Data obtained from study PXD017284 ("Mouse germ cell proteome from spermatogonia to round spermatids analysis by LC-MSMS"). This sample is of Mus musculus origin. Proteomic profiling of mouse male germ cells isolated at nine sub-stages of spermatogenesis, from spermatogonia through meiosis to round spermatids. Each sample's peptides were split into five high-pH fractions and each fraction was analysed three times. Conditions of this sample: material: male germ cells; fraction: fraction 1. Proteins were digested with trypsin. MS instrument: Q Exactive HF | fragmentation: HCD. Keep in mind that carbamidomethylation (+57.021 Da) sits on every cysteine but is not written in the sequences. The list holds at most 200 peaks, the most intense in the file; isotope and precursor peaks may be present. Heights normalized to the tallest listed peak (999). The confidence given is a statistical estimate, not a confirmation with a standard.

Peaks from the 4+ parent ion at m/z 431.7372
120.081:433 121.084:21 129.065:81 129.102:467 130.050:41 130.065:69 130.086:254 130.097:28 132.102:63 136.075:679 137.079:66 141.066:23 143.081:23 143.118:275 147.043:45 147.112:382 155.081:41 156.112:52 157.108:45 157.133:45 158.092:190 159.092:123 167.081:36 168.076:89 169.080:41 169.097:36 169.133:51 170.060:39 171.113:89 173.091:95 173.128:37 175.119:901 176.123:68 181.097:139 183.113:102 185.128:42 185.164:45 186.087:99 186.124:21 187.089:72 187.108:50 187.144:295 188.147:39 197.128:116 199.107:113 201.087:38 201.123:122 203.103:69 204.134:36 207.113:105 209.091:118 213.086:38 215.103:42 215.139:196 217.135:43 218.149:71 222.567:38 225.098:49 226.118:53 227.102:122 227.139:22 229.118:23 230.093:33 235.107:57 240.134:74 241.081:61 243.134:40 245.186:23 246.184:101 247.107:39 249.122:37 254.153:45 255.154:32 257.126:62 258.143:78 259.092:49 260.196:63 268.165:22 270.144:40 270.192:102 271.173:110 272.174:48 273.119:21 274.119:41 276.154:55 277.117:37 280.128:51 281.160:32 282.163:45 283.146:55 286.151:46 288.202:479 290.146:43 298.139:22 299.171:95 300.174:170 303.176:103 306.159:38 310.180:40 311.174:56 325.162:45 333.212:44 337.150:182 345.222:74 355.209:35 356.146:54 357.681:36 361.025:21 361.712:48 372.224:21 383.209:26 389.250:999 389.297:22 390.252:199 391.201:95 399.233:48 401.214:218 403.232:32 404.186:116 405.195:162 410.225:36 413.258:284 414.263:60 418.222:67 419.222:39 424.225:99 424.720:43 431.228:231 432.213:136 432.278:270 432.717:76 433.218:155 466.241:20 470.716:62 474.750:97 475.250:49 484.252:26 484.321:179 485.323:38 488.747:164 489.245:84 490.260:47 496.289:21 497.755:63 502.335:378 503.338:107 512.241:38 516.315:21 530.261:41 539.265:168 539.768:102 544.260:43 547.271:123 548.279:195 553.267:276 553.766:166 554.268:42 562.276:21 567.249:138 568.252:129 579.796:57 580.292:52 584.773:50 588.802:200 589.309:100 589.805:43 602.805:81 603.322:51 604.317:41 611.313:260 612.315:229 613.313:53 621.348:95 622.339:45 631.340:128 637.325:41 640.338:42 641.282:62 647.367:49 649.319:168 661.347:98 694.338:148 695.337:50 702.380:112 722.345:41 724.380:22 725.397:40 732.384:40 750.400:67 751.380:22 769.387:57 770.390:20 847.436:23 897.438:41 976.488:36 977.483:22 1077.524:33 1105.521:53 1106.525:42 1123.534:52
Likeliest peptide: EPQKRPEEEVLTLR (99%)
Calculated mass: 1722.9264 Da | Share of listed intensity explained: 32% | Cleavages seen: 8 of 13 | Protein's organism: Mus musculus
Ions assigned: 157.108 (y1-H2O) | 158.092 (y1-NH3) | 175.119 (y1) | 176.123 (y1 isotope) | 186.124 (y3-H2O^2+) | 199.107 (a2) | 209.091 (b2-H2O) | 227.102 (b2) | 270.192 (y2-H2O) | 271.173 (y2-NH3) | 272.174 (y2-NH3 isotope) | 288.202 (y2) | 311.174 (b5-H2O^2+) | 337.150 (b3-H2O) | 356.146 (internal PEE) | 372.224 (y3-NH3) | 389.250 (y3) | 390.252 (y3 isotope) | 413.258 (internal QKR) | 414.263 (internal QKR isotope) | 424.225 (b7-H2O^2+) | 424.720 (b7-NH3^2+) | 484.321 (y4-H2O) | 485.323 (y4-H2O isotope) | 488.747 (b8-H2O^2+) | 489.245 (b8-H2O^2+ isotope) | 497.755 (b8^2+) | 502.335 (y4) | 503.338 (y4 isotope) | 512.241 (internal RPEE) | 553.267 (b9-H2O^2+) | 553.766 (b9-H2O^2+ isotope) | 554.268 (b9-H2O^2+ 2nd isotope) | 562.276 (b9^2+) | 602.805 (b10-H2O^2+) | 621.348 (y10^2+) | 847.436 (b7-H2O) | 976.488 (b8-H2O) | 977.483 (b8-H2O isotope) | 1105.521 (b9-H2O) | 1106.525 (b9-H2O isotope) | 1123.534 (b9)